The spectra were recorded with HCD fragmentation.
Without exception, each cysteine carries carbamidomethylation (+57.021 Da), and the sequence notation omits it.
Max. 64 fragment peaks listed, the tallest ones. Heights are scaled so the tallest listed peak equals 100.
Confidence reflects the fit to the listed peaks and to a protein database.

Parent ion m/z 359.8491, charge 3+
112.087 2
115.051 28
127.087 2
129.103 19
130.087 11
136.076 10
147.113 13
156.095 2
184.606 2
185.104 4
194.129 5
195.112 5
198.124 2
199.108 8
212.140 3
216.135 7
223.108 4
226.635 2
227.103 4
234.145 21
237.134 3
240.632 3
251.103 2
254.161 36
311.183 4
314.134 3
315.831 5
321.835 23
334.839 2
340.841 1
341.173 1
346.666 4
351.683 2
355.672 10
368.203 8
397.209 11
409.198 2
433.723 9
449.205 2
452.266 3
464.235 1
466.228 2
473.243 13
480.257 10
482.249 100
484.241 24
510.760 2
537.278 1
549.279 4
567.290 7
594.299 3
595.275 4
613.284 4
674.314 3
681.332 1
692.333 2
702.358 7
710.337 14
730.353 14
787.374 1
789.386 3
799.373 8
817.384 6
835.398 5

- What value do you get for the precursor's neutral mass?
  1076.525 Da = 3 × (m/z − 1.00728).

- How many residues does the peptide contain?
  Residues: 10.

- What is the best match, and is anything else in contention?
  GGPRPESYSK (0.99)

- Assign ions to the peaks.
  immonium R-NH3 112.09, b2+ 115.05, y1-H2O+ 129.10, y1-NH3+ 130.09, immonium Y 136.08, y1+ 147.11, b4++ 184.61, y3++ 199.11, y2-H2O+ 216.14, internal-SY-CO 223.11, internal-PE 227.10, y2+ 234.15, internal-SY 251.10, internal-PR 254.16, internal-GPR 311.18, internal-PES 314.13, y8+++ 321.84, y9+++ 340.84, b7++ 341.17, y6-H2O++ 346.67, y6++ 355.67, b4+ 368.20, y3+ 397.21, y7++ 433.72, y4-H2O+ 466.23, y8-H2O++ 473.24, internal-PRPE 480.26, y8++ 482.25, y4+ 484.24, y9++ 510.76, internal-PRPES 567.29, b6+ 594.30, y5-H2O+ 595.28, y5+ 613.28, b7+ 681.33, y6+ 710.34, internal-PRPESY 730.35